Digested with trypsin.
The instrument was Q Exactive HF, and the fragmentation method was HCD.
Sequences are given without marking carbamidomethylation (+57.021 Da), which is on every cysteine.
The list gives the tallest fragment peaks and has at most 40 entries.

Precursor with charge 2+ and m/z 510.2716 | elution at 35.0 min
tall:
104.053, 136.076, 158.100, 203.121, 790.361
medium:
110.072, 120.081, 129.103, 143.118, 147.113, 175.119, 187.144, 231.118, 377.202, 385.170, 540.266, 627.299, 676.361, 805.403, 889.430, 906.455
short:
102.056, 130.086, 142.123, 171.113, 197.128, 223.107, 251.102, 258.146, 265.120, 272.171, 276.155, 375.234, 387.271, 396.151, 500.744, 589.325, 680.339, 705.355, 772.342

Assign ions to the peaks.
| m/z | ion |
|---|---|
| 175.119 | y1 +R |
| 387.271 | y3 +VL |
| 589.325 | y5 +SD |
| 676.361 | y6 +S |
| 805.403 | y7 +E |
| 906.455 | y8 +T |
| 889.430 | y8-NH3 |
| 197.128 | b2-H2O |
| 187.144 | a2 |
| 102.056 | immonium E |

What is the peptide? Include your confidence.
LTESSDVLR
Match confidence: very high, 99%

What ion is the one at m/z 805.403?
At m/z 805.403 the ion is y7, which denotes the last 7 residues (ESSDVLR), charge 1+.

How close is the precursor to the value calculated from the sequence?
Computed m/z 510.2720, giving -0.8 ppm error.

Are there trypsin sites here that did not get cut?
No, none.